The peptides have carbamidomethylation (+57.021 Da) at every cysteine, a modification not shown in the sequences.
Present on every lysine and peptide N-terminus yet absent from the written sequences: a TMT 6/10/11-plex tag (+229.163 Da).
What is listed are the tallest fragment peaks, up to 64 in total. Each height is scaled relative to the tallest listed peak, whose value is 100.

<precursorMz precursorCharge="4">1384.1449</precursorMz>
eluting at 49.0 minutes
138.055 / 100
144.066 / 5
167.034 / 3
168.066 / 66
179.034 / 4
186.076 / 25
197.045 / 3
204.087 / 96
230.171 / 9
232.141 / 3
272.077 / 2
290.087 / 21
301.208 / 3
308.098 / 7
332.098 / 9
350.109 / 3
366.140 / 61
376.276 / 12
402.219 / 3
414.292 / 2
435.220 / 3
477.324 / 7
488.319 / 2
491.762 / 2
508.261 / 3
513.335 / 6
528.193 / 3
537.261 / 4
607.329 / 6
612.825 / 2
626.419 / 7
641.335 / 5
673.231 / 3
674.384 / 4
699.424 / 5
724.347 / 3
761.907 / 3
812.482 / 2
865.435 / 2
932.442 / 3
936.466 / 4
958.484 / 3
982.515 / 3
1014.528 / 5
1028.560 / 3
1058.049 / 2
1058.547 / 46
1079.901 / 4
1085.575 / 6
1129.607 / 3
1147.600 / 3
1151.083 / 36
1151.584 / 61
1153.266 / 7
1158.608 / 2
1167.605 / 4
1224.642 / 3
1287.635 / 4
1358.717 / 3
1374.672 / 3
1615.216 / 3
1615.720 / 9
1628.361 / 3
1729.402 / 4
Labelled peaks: 376.276 y1 +K, 513.335 y2 +H, 626.419 y3 +I, 812.482 y5 +AD, 1028.560 y7 +SE, 1129.607 y8 +T, 1358.717 y10 +TQ, 402.219 b2 +GD, 435.220 b6++, 982.515 b7 +I, 491.762 b7++, 1224.642 b9 +LE, 612.825 b9++, 641.335 b10++ +G, 761.907 b12++ +LQ, 138.055 HexNAc fragment, 144.066 HexNAc fragment, 168.066 HexNAc-2H2O, 186.076 HexNAc-H2O, 204.087 HexNAc, 366.140 HexHexNAc, 528.193 Hex2HexNAc, 1085.575 Y0+++, 1153.266 Y1+++, 1729.402 Y1++, 230.171 intact tag
Proposed sequence: GDTHTQILEGLQFNLTQTSEADIHK, glycosylated (about 2279 Da of glycan, composition uncertain)
ID confidence: fairly high, 90%

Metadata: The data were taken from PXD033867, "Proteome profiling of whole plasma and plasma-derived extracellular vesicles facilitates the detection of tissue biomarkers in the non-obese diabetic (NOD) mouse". This one is from Mus musculus. Recorded for this sample: strain: NOD; fraction: HiRIEF fraction 02. The peptides result from digestion with trypsin. Instrument used: Q Exactive HF. Fragmentation used: HCD.